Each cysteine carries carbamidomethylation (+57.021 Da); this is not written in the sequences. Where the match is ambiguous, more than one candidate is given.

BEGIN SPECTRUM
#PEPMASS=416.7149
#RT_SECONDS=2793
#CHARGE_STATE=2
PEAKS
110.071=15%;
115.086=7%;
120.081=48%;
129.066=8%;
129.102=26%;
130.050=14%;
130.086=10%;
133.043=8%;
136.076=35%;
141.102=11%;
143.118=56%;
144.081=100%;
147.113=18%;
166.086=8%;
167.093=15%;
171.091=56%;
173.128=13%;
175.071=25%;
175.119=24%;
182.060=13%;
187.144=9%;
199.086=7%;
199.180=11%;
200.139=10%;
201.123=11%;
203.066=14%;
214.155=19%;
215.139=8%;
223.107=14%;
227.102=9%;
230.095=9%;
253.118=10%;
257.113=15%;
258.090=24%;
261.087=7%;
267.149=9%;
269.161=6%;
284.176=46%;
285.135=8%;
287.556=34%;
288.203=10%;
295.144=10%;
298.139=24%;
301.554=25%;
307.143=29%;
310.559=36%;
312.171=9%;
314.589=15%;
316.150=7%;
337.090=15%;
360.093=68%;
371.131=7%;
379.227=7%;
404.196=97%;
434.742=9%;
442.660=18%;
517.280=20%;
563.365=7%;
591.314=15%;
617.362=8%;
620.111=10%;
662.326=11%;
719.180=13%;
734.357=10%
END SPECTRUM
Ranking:
#1 DSLIPCK (good, 95%)
Modified residues: only the fixed ones; Elemental formula: C35H61N9O12S; Calculated mass: 831.4160 Da; Error: -1.0 ppm; Explained intensity: 22%; Bond coverage: 5 of 6; Residues the ladder does not order: D1-S2
Assignments:
- y1-H2O, 129.102
- y1-NH3, 130.086
- imm(C(cam)), 133.043
- y1, 147.113
- a2, 175.071
- b2, 203.066
- b3-H2O, 298.139
- y2, 307.143
- b3, 316.150
- y3, 404.196
- y4, 517.280

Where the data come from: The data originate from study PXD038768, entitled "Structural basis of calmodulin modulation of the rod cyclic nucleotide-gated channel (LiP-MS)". The sample originates from Bos taurus. Limited proteolysis coupled to mass spectrometry (LiP-MS) was used to map structural changes in the rod cyclic nucleotide-gated channel when it binds calmodulin, directly in native bovine rod outer segment membranes. Membrane suspensions were incubated with increasing amounts of calmodulin (0-3 ug) and briefly digested with proteinase K (LiP), or mock-treated with water as trypsin-only controls, in quadruplicates. Sample details: material: rod outer segment membranes. Enzymatic digestion was performed using trypsin. Which instrument and fragmentation? Orbitrap Exploris 480 and HCD.